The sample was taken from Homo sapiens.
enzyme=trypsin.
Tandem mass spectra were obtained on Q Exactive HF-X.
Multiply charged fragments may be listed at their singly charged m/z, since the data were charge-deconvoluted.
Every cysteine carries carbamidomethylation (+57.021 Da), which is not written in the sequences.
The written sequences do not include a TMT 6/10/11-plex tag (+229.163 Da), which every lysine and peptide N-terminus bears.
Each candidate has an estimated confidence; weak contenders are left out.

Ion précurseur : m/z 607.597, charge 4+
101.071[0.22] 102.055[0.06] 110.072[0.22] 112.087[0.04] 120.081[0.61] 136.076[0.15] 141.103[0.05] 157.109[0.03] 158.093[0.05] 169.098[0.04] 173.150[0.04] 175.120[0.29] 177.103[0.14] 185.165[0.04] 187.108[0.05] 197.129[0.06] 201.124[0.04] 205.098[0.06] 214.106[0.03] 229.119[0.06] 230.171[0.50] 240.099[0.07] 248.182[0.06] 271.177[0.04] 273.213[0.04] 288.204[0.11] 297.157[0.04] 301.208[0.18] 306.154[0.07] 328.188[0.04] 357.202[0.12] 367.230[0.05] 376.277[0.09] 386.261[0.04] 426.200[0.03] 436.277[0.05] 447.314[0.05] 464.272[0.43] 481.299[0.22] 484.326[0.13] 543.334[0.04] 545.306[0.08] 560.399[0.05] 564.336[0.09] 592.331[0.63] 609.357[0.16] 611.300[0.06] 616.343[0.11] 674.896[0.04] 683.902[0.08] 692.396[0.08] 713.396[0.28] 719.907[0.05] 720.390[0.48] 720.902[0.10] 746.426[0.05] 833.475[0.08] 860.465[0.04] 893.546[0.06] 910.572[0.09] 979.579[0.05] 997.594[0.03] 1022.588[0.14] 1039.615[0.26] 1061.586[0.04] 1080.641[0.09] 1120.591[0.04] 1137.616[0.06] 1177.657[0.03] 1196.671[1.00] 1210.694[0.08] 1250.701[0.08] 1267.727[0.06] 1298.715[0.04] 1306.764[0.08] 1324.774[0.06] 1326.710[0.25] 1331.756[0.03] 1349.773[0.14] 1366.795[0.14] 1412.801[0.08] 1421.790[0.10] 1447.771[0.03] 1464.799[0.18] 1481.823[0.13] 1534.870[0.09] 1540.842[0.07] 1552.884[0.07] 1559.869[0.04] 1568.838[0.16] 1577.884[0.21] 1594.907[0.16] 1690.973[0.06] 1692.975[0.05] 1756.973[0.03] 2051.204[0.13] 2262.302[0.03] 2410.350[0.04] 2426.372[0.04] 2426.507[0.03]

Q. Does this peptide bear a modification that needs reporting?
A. No modification to report.

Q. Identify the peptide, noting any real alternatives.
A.
  AYQQILDVLDENRRPVLR | 0.99

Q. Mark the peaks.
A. y1 = 175.120 | y2 = 288.204 | y4 = 484.326 | y7 = 910.572 | y8 = 1039.615 | y10 = 1267.727 | y11 = 1366.795 | y11(2+) = 683.902 | y12 = 1481.823 | y13 = 1594.907 | b1 = 301.208 | b2 = 464.272 | b3 = 592.331 | b4 = 720.390 | b5 = 833.475 | b7 = 1061.586 | y1-H2O = 157.109 | y1-NH3 = 158.093 | y2-NH3 = 271.177 | y7-NH3 = 893.546 | y8-NH3 = 1022.588 | y9-NH3 = 1137.616 | y10-NH3 = 1250.701 | y11-NH3 = 1349.773 | y11-H2O(2+) = 674.896 | y12-NH3 = 1464.799 | y13-NH3 = 1577.884 | y14-NH3 = 1690.973 | a1 = 273.213 | a2 = 436.277 | a3 = 564.336 | a4 = 692.396 | internal LDV = 328.188 | immonium Q = 101.071 | immonium E = 102.055 | immonium R-NH3 = 112.087 | immonium Y = 136.076 | cleaved tag = 230.171

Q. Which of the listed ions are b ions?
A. b1, b2, b3, b4, b5 and b7.

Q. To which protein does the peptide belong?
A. Mitochondrial fission factor (MFF, Q9GZY8), residues 238 to 255.

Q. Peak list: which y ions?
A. y1, y2, y4, y7, y8, y10, y11, y12 and y13.